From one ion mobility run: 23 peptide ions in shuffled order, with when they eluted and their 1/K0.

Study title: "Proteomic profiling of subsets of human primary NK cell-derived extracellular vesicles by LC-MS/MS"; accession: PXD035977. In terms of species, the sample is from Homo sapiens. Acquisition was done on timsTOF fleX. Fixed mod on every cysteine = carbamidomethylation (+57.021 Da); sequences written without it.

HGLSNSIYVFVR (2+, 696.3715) RT 26.8 min; 1/K0 = 1.035
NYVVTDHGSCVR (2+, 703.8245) RT 9.6 min; 1/K0 = 1.014
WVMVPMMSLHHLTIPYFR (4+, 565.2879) RT 49.4 min; 1/K0 = 0.908
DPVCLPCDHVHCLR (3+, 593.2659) RT 17.7 min; 1/K0 = 0.856
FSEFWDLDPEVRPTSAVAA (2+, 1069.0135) RT 46.8 min; 1/K0 = 1.229
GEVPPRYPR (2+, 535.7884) RT 8.9 min; 1/K0 = 0.884
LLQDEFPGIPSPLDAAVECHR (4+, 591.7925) RT 44.0 min; 1/K0 = 0.905
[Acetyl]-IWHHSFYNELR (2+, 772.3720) RT 28.4 min; 1/K0 = 1.062
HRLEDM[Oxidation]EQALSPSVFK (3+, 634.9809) RT 20.0 min; 1/K0 = 0.886
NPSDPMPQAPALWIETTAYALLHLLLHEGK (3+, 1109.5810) RT 65.4 min; 1/K0 = 1.263
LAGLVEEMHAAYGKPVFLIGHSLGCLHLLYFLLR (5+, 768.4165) RT 58.2 min; 1/K0 = 1.035
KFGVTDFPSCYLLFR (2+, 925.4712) RT 43.9 min; 1/K0 = 1.153
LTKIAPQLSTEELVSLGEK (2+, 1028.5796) RT 33.7 min; 1/K0 = 1.236
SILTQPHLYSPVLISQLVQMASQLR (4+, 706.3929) RT 60.3 min; 1/K0 = 1.000
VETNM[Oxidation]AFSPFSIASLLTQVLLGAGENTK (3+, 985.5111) RT 65.6 min; 1/K0 = 1.172
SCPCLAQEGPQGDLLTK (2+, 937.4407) RT 24.8 min; 1/K0 = 1.130
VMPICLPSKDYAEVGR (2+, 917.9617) RT 27.7 min; 1/K0 = 1.202
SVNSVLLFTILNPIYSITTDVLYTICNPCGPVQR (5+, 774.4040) RT 65.8 min; 1/K0 = 0.999
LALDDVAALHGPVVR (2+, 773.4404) RT 31.7 min; 1/K0 = 1.109
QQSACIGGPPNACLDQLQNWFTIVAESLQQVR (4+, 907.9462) RT 65.3 min; 1/K0 = 1.084
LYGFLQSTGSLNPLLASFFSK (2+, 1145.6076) RT 61.3 min; 1/K0 = 1.274
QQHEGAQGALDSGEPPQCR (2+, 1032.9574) RT 9.8 min; 1/K0 = 1.157
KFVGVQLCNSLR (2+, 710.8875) RT 20.7 min; 1/K0 = 1.023